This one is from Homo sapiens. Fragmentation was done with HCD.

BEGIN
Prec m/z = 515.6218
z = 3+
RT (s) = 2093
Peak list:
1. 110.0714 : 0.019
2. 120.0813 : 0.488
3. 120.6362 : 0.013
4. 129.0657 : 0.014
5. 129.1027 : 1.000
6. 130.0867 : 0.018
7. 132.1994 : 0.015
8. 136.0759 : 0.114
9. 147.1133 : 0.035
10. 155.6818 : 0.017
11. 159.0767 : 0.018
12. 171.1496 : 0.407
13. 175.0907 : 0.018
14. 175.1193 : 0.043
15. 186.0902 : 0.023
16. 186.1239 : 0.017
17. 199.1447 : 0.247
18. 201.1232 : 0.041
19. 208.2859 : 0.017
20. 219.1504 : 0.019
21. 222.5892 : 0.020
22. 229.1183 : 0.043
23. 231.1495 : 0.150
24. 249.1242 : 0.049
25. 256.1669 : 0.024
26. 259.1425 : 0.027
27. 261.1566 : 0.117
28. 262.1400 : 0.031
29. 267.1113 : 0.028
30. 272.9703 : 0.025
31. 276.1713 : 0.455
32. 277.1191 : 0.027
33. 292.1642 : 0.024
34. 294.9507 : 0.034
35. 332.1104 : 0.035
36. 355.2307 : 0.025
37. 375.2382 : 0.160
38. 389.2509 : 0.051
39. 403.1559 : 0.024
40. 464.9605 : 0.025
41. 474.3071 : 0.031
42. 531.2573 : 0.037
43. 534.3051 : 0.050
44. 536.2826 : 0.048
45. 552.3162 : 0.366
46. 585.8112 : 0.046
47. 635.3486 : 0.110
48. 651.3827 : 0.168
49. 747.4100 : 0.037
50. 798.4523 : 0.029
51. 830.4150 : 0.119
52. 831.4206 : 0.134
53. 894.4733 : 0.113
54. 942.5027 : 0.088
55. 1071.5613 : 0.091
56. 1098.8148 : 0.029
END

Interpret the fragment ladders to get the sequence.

The precursor m/z of 515.6218 at charge 3+ translates to a neutral mass of 1543.844 Da.

In the y series, reading runs from the C-terminus and begins at water plus a proton (19.018):
y1 147.1133: +128.0955 = K
y 261.1566: +114.0433 = possibly N, or G + G
y 389.2509: +128.0943 = K
y 552.3162: +163.0653 = Y
y 651.3827: +99.0665 = V
y 798.4523: +147.0696 = F
y 942.5027: +144.0504 = possibly G + S (order not shown)
y 1071.5613: +129.0586 = E
Last y ion to MH+: 473.29 = a gap, not read here

Start at 1.007 (a proton) and follow the b series from the N-terminus:
b2 276.1713: +275.1640 = possibly F + K (order not shown)
b3 375.2382: +99.0669 = V
b4 474.3071: +99.0689 = V
b 747.4100: +273.1029 = possibly C(+57.02) + L/I, or S + W (order not shown)
b 894.4733: +147.0633 = F

Together the steps give <275.1640>VVE<144.0504>FVYK<114.0433>K, with each open stretch written as its mass.

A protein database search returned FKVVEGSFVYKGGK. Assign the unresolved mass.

The gap of 275.1640 is FK, calculated 275.163.
The gap of 144.0504 is GS, calculated 144.053.
The gap of 114.0433 is GG, calculated 114.043.
Its calculated mass is 1543.840 Da, and the precursor gives 1543.844.

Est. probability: 0.99
Fragment ions: 120.0813 = imm F | 129.1027 = y1-H2O | 130.0867 = y1-NH3 | 136.0759 = imm Y | 147.1133 = y1 | 171.1496 = internal-VV-CO | 186.1239 = y2-H2O | 199.1447 = internal-VV | 201.1232 = internal-VE-CO | 229.1183 = internal-VE | 259.1425 = b2-NH3 | 261.1566 = y3 | 276.1713 = b2 | 292.1642 = internal-YK | 375.2382 = b3 | 389.2509 = y4 | 474.3071 = b4 | 536.2826 = y10++ | 552.3162 = y5 | 585.8112 = y11++ | 635.3486 = y12++ | 651.3827 = y6 | 747.4100 = b7 | 798.4523 = y7 | 894.4733 = b8 | 942.5027 = y9 | 1071.5613 = y10